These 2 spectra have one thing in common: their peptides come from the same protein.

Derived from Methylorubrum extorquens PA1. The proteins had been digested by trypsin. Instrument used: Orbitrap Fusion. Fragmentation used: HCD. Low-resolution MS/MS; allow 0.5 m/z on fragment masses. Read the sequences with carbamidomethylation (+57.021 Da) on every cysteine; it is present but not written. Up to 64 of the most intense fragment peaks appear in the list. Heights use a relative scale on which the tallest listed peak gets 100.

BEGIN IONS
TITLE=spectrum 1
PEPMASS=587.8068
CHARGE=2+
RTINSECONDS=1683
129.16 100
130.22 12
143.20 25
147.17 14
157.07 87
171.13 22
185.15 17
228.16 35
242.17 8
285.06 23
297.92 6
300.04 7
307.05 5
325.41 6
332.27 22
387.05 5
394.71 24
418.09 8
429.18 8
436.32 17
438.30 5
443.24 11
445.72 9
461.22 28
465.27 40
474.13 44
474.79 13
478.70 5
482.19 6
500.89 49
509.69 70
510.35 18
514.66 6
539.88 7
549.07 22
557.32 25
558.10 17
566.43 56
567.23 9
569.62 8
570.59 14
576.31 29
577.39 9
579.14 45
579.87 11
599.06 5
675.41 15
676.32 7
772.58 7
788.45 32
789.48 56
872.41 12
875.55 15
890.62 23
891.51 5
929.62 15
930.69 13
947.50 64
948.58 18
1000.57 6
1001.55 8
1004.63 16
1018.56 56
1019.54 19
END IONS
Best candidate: [Carbamyl]-LAGTNVDEGKK 0.90
Fragment assignments: 129.16: a1; 147.17: y1; 157.07: b1; 228.16: b2; 285.06: b3; 332.27: y3; 443.24: y4-H2O; 445.72: y8(2+); 461.22: y4; 474.13: y9(2+); 482.19: b5-H2O; 509.69: y10(2+); 576.31: y5; 577.39: y5 isotope; 579.14: prec-H2O(2+); 675.41: y6; 676.32: y6 isotope; 789.48: y7; 872.41: a9 or y8-H2O; 890.62: y8; 891.51: y8 isotope; 947.50: y9; 948.58: y9 isotope; 1001.55: y10-NH3; 1018.56: y10; 1019.54: y10 isotope

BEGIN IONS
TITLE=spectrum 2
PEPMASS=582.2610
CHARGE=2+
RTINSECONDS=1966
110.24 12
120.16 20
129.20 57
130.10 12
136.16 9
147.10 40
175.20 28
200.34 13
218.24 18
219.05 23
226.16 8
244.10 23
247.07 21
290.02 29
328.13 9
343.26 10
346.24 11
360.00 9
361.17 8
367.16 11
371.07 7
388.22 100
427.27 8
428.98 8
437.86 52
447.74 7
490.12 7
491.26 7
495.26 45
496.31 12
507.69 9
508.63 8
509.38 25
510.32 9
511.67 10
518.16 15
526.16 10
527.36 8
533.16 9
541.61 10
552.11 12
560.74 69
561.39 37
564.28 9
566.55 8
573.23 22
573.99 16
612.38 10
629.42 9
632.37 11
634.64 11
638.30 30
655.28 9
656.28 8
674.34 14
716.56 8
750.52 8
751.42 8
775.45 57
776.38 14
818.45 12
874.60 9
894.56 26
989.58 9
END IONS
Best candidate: [Carbamyl]-MDVHEYQAK 0.85
Fragment assignments: 110.24: immonium H; 129.20: y1-H2O; 136.16: immonium Y; 147.10: y1 or a1; 175.20: b1; 218.24: y2; 290.02: b2; 346.24: y3; 371.07: b3-H2O; 388.22: y6(2+); 437.86: y7(2+); 495.26: y8(2+); 509.38: y4; 510.32: y4 isotope; 526.16: b4; 573.23: prec-H2O(2+); 638.30: y5; 655.28: b5; 775.45: y6; 776.38: y6 isotope; 818.45: b6; 874.60: y7; 989.58: y8

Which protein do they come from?
Succinate--CoA ligase [ADP-forming] subunit beta (mtkA, A0A1S1P402).

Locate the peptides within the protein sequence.
MDVHEYQAK (1-9), LAGTNVDEGKK (349-359).

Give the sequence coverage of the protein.
20 of its 390 residues (5%).